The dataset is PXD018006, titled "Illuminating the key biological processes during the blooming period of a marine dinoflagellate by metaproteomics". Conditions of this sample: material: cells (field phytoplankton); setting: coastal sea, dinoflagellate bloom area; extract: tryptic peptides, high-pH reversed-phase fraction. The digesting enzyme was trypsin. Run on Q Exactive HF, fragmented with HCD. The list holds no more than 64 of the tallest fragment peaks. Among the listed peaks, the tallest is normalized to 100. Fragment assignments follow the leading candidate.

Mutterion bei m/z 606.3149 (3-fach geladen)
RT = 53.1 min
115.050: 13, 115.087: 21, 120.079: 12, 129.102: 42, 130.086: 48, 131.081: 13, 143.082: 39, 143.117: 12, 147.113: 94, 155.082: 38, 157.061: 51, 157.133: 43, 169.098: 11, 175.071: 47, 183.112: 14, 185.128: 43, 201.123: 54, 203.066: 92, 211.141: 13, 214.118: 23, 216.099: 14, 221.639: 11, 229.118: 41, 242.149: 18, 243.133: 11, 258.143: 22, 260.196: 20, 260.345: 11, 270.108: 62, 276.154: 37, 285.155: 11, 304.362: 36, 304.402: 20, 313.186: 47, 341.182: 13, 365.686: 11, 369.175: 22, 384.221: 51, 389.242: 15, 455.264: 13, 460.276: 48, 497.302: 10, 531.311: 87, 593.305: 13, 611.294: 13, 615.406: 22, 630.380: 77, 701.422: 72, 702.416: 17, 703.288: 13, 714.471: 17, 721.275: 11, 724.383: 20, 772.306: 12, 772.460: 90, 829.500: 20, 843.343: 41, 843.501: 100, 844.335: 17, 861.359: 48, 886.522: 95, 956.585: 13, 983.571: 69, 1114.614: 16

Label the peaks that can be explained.
- int(AA-CO), 115.09
- y1-H2O+, 129.10
- y1-NH3+, 130.09
- int(AA), 143.08
- y1+, 147.11
- int(AL-CO), 157.13
- a2+, 175.07
- int(AL), 185.13
- b2+, 203.07
- int(NV), 214.12
- int(TN), 216.10
- y4-H2O++, 221.64
- int(AAV), 242.15
- int(IE), 243.13
- y2-H2O+, 258.14
- y2+, 276.15
- int(AAAV), 313.19
- y3+, 389.24
- y4+, 460.28
- y5+, 531.31
- y6+, 630.38
- y7+, 701.42
- b7+, 703.29
- b8-H2O+, 772.31
- y8+, 772.46
- b9-H2O+, 843.34
- y9+, 843.50
- b9-NH3+, 844.34
- b9+, 861.36
- y10+, 956.59

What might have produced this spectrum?
SDADTNVSALAAAVAAIEK - secure